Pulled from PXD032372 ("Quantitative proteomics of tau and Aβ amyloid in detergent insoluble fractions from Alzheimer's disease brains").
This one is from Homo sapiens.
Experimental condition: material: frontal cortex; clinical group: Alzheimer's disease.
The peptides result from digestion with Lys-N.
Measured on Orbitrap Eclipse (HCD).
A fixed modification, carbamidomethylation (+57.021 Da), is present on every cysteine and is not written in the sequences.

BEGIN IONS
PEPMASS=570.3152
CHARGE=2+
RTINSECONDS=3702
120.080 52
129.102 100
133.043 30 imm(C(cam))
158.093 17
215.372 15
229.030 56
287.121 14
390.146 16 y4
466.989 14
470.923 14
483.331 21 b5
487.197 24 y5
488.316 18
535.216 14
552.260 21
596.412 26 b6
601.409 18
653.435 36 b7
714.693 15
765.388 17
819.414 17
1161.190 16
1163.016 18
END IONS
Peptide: KGALLLGPPGCG
Probability: 0.90
Molecular formula: C50H86N14O14S
Calculated mass: 1138.6169 Da
Mass error: -0.9 ppm
Intensity explained: 26%
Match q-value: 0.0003
From protein: Mitochondrial inner membrane m-AAA protease component paraplegin (SPG7, Q9UQ90)
Species: Homo sapiens
Order taken from the database: K1-L5, P9-G12